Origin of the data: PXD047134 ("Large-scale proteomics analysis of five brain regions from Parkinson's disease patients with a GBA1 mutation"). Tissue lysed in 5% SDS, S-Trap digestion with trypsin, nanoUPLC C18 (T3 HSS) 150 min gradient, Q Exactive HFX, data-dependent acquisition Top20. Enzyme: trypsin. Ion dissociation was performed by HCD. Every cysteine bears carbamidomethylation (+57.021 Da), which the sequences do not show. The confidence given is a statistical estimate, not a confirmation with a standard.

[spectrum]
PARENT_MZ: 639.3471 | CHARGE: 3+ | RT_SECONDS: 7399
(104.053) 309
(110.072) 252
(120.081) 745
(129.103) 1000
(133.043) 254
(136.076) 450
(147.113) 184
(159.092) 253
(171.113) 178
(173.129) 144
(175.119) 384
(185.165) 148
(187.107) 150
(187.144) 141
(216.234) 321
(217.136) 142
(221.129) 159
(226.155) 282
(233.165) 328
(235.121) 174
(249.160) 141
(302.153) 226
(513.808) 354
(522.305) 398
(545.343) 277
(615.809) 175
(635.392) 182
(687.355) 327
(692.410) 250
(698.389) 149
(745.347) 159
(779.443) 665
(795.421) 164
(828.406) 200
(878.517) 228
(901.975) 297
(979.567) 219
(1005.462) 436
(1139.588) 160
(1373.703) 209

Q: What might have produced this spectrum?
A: LGMLKPHCTVSFGLLSR
Probability correct: 99%

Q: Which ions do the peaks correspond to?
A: Imm-M at 104.05 | Imm-H at 110.07 | Imm-F at 120.08 | Imm-C(cam) at 133.04 | b2 at 171.11 | y1 at 175.12 | internal VS at 187.11 | internal KP at 226.16 | internal PH at 235.12 | b3 at 302.15 | y5 at 545.34 | y12++ at 687.36 | y6 at 692.41 | y7 at 779.44 | y8 at 878.52 | y16++ at 901.98 | y9 at 979.57 | y10 at 1139.59 | y12 at 1373.70

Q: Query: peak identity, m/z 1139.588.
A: The peak at m/z 1139.588 is the ion y10, which here means the last 10 residues (CTVSFGLLSR), charge 1+.

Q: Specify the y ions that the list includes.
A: y1, y5, y6, y7, y8, y9, y10, y12 and y16.